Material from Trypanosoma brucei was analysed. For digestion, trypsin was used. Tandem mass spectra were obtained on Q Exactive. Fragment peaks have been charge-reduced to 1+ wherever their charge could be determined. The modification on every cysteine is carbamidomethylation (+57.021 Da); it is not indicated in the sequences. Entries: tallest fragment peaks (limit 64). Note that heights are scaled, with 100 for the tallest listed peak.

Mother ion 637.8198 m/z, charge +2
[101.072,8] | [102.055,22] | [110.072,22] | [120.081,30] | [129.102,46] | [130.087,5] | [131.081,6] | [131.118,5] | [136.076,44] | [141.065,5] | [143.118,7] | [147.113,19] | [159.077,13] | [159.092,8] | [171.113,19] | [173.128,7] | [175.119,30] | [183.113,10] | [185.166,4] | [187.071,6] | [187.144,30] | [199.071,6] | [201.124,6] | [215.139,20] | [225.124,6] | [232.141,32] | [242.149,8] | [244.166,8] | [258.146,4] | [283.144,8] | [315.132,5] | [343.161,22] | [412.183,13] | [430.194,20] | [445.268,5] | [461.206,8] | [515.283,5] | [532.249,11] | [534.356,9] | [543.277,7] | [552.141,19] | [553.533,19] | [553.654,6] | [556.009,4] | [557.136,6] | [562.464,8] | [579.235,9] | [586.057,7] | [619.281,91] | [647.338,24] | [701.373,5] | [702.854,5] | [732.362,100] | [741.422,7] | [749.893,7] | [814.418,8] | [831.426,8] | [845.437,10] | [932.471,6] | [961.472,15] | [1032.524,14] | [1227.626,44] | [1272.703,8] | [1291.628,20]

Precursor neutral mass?
Using (m/z − 1.00728) × 2, the mass is 1273.625 Da.

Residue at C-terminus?
R = arginine.

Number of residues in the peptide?
Length: 14 residues.

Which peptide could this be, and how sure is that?
LGGDSIISAGGDGR, 0.99

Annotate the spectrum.
175.119  y1
232.141  y2
461.206  y5
532.249  y6
619.281  y7
732.362  y8
845.437  y9
932.471  y10
171.113  b2
343.161  b4
430.194  b5
543.277  b6
814.418  b9
412.183  b5-H2O
143.118  a2
515.283  a6

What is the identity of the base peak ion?
m/z 732.362 is identified as y8, representing the last 8 residues (ISAGGDGR), charge 1+.

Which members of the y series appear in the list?
y1, y2, y5, y6, y7, y8, y9 and y10.